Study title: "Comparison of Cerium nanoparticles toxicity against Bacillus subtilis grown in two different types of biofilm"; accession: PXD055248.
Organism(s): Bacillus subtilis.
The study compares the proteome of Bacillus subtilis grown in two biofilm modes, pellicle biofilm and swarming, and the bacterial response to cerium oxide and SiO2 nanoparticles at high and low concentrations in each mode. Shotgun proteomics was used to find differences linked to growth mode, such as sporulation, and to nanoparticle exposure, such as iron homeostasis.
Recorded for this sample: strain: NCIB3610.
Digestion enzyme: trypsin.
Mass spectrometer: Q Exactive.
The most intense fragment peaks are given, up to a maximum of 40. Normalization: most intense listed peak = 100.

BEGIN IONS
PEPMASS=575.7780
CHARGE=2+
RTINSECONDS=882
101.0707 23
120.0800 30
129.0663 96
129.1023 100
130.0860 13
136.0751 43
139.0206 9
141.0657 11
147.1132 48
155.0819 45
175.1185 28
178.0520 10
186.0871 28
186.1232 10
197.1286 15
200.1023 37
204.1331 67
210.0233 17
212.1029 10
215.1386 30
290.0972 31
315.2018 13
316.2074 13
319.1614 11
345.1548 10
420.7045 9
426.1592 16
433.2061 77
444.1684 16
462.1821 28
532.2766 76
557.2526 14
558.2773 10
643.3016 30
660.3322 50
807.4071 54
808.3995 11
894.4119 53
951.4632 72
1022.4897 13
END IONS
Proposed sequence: AGAGSFQVNDGK
Chance of being right: 99%
Modified residues: none
Chemical formula: C48H75N15O18
Calculated mass: 1149.5415 Da
Mass error: -0.0 ppm
Protein: Alpha-amylase (amyE, P00691)
Protein positions: 439-450
Organism: Bacillus subtilis
Neutral mass: 1149.541 Da
Residues whose order the peaks leave open: A1-G2, G4-S5
Matched peaks: a2 (101.0707); immonium F (120.0800); b2 (129.0663); y1-H2O (129.1023); y1-NH3 (130.0860); y1 (147.1132); internal GAG (186.0871); y2-H2O (186.1232); b3 (200.1023); y2 (204.1331); y3 (319.1614); y4 (433.2061); y5 (532.2766); y6-NH3 (643.3016); y6 (660.3322); y7 (807.4071); y9 (951.4632); y10 (1022.4897)